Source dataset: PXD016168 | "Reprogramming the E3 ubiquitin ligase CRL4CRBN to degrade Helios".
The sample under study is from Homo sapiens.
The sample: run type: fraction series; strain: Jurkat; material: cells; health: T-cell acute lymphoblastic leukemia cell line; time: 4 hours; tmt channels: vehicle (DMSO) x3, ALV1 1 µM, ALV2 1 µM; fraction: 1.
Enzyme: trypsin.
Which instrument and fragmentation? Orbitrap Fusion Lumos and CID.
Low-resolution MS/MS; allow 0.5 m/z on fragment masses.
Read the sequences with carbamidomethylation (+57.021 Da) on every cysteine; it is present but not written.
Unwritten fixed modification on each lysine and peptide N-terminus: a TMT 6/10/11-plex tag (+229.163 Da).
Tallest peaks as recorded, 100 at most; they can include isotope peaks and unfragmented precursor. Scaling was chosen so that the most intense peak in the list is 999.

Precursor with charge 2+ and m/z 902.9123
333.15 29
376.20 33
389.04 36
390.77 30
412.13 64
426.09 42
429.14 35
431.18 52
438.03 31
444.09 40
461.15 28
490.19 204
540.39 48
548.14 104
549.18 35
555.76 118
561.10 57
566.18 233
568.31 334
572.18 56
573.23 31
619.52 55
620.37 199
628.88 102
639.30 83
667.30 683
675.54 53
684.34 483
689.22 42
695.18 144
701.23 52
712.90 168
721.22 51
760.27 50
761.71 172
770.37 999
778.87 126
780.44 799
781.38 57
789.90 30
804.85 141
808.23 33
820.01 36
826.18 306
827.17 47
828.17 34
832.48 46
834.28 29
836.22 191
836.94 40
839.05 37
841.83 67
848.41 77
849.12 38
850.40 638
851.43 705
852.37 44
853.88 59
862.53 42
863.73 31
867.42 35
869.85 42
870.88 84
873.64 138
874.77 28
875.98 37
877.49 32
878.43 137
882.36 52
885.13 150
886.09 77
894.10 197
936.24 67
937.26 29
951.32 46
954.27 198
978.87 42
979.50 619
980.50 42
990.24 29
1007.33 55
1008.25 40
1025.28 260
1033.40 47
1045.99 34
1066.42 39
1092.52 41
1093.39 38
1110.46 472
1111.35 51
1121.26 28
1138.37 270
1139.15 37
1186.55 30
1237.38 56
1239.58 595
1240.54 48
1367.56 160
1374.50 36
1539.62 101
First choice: SNHVLAQMEQGDCS
Certainty: 0.99
Modifications: only the fixed ones | Molecular formula: C69[13C]4H118N21[15N]O27S2 | Monoisotopic mass: 1803.8083 Da | Cleavages seen: 12 of 13 | Organism: Homo sapiens
Interpreted peaks: b2 at 431.18 | y4 at 438.03 | b7²⁺ at 490.19 | y5-H2O at 548.14 | b8²⁺ at 555.76 | y5 at 566.18 | b3 at 568.31 | b9²⁺ at 620.37 | a4 at 639.30 | b4 at 667.30 | b10²⁺ at 684.34 | y6 at 695.18 | b11²⁺ at 712.90 | b12²⁺ at 770.37 | b5 at 780.44 | b5+i at 781.38 | y7-H2O at 808.23 | y7 at 826.18 | y7+i at 827.17 | b13²⁺ at 850.40 | b6 at 851.43 | b6+i at 852.37 | p-H2O²⁺ at 894.10 | y8-H2O at 936.24 | y8 at 954.27 | b7 at 979.50 | b7+i at 980.50 | y9-H2O at 1007.33 | y9 at 1025.28 | b8-H2O at 1092.52 | b8 at 1110.46 | b8+i at 1111.35 | y10 at 1138.37 | y11 at 1237.38 | b9 at 1239.58 | b9+i at 1240.54 | b10 at 1367.56 | y12 at 1374.50 | b12 at 1539.62